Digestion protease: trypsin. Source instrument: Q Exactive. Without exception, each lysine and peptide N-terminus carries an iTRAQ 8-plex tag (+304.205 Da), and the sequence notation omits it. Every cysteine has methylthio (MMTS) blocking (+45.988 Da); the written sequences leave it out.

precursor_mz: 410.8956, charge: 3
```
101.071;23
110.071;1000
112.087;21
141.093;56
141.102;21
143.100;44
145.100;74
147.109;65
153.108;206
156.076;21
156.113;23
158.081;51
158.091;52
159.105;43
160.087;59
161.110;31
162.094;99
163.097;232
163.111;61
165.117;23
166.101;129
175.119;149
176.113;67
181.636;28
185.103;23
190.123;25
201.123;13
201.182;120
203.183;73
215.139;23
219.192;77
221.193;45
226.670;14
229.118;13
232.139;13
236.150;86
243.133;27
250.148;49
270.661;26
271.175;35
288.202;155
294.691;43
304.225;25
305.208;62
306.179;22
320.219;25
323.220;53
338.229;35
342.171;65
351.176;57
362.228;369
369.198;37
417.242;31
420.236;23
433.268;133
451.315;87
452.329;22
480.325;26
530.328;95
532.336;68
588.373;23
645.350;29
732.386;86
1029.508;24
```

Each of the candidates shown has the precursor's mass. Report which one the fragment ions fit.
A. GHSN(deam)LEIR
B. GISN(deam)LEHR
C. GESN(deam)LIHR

GHSN(deam)LEIR, candidate A. Matched b and y ion counts: 9 for A, 2 for B and 2 for C.

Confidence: 99%
Matched peaks:
imm H	110.071
b1+	362.228
y2+	288.202
y1+	175.119
y4+	530.328
y6+	732.386
b4-H2O++	342.171
tag ion	305.208
b4++	351.176
y1-NH3+	158.091
b2++	250.148
y2-NH3+	271.175
y3+	417.242
y5+	645.350
internal LE	243.133
internal LE-CO	215.139
imm R-NH3	112.087
internal N(deam)L-CO	201.123
internal N(deam)L	229.118